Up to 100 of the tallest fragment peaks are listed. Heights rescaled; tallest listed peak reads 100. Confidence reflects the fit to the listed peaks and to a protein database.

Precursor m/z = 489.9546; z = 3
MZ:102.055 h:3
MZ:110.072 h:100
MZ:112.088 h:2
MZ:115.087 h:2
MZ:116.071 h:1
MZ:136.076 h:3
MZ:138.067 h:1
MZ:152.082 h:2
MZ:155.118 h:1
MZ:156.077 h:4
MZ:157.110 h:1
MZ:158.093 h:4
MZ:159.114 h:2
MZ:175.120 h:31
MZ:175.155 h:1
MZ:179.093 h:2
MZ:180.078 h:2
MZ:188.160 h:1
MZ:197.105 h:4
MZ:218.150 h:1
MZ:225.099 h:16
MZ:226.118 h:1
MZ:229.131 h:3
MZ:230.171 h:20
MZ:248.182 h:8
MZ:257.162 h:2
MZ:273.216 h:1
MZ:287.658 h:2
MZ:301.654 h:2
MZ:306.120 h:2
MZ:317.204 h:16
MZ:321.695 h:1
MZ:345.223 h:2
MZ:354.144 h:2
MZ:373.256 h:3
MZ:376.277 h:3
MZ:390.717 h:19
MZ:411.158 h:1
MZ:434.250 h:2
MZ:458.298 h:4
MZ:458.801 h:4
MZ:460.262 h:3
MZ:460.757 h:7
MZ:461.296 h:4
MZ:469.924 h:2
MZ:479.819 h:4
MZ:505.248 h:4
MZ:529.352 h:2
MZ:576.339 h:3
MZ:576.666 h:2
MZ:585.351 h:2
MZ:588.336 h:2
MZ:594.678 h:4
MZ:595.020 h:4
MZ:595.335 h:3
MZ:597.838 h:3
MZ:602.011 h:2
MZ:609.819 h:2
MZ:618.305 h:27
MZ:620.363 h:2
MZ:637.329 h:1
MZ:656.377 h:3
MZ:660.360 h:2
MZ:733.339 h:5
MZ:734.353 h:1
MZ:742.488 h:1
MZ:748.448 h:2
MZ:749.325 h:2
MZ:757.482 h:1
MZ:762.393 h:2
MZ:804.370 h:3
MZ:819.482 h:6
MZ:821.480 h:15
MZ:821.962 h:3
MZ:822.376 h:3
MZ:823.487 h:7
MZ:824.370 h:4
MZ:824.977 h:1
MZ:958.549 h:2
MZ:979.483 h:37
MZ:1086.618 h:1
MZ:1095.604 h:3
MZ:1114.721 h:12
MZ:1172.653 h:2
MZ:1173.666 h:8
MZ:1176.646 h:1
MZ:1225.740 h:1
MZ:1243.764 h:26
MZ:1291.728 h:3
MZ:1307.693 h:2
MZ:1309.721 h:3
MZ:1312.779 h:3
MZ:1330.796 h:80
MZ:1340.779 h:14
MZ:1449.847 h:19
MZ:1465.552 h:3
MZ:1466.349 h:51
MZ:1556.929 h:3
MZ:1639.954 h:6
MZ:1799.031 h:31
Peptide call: HSEGVK[TMT6plex]VEVVR, near certain, 99%
Theoretical neutral mass: 1466.8408 Da; Cleavages seen: 9 of 10; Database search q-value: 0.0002; Protein match: Protein-arginine deiminase type-2 (Padi2, Q08642); Protein positions: 52-62; Neutral mass: 1466.842 Da
Fragment assignments:
175.120  y1
373.256  y3
479.819  y6++
529.352  y7++
1114.721  y8
1243.764  y9
1330.796  y10
225.099  b2
354.144  b3
434.250  b6++
1095.604  b8
597.838  b9++
157.110  y1-H2O
158.093  y1-NH3
257.162  y2-NH3
1312.779  y10-H2O
197.105  a2
102.055  immonium E
110.072  immonium H
112.088  immonium R-NH3
230.171  cleaved tag

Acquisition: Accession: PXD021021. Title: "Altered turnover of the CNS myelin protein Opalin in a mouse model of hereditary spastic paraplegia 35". Sampled organism(s): Mus musculus. Myelin purified from brain by sucrose gradient; acetone precipitation, DTT reduction, acrylamide alkylation, trypsin digestion, TMTsixplex labelling, OFFGEL fractionation (12 fractions), StageTip desalting; Easy-nLC C18 60 min gradient, Orbitrap Velos HCD top10. The enzyme used for digestion was trypsin. Recorded on LTQ Orbitrap Velos. Charge deconvolution was applied to those fragments whose charge was readable.